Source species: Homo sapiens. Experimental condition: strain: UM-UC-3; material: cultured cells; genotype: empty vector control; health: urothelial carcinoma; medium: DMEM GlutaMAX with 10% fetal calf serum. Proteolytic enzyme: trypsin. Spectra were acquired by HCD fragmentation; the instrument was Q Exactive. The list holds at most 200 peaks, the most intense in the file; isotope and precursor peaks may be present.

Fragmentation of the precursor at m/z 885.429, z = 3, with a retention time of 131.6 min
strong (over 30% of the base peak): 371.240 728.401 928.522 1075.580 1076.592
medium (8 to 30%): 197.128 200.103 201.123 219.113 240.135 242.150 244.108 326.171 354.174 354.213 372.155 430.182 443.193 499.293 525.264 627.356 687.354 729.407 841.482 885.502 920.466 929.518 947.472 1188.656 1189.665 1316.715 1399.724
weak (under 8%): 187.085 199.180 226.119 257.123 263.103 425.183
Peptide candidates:
1. GWWDGQGAFDFAQIFSLTQQPVR (99%)
Molecular formula: C124H172N32O34
Monoisotopic mass: 2653.2714 Da
Share of listed intensity explained: 81%
Bonds covered: 11 of 22
Residues whose order the peaks leave open: G1-W2, D4-A12, P21-R23
Peaks accounted for:
371.240 y3
499.293 y4
627.356 y5
728.401 y6
841.482 y7
928.522 y8
1075.580 y9
1188.656 y10
1316.715 y11
244.108 b2
430.182 b3
354.213 y3-NH3
197.128 internal PV
200.103 internal AQ
201.123 internal SL
219.113 internal AF
257.123 internal QQ
354.174 internal QQP
729.407 y6 M+1
929.518 y8 M+1
1076.592 y9 M+1
1189.665 y10 M+1